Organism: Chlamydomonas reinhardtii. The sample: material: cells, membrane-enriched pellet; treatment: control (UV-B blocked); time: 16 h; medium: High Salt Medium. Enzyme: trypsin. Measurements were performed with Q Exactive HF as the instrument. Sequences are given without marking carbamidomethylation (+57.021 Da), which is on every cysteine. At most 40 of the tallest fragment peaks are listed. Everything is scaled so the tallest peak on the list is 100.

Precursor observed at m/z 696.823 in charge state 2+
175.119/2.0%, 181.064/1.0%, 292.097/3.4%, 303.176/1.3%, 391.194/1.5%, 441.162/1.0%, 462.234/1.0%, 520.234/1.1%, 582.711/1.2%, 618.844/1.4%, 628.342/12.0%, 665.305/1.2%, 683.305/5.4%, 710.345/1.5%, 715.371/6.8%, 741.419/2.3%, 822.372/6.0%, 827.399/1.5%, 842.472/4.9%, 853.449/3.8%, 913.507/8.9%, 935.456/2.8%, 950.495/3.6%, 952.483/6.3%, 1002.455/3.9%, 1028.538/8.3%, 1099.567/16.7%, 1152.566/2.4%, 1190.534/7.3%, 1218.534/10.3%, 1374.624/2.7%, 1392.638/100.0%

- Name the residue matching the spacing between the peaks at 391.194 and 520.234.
  The peaks are 129.040 apart, matching glutamate (E) with residue mass 129.043.

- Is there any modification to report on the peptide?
  Yes, this peptide carries cyclisation to pyroglutamate on the N-terminus.

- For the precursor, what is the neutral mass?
  Applying (m/z − 1.00728) × 2 yields 1391.631 Da.

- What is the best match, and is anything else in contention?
  (pyro)-QEAEIRYESER
Match probability: 99%

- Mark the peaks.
  175.119: y1
391.194: y3
520.234: y4
683.305: y5
952.483: y7
1152.566: y9
441.162: b4
710.345: b6
1002.455: b8
1218.534: b10
822.372: y6-NH3
935.456: y7-NH3
1190.534: a10
1392.638: precursor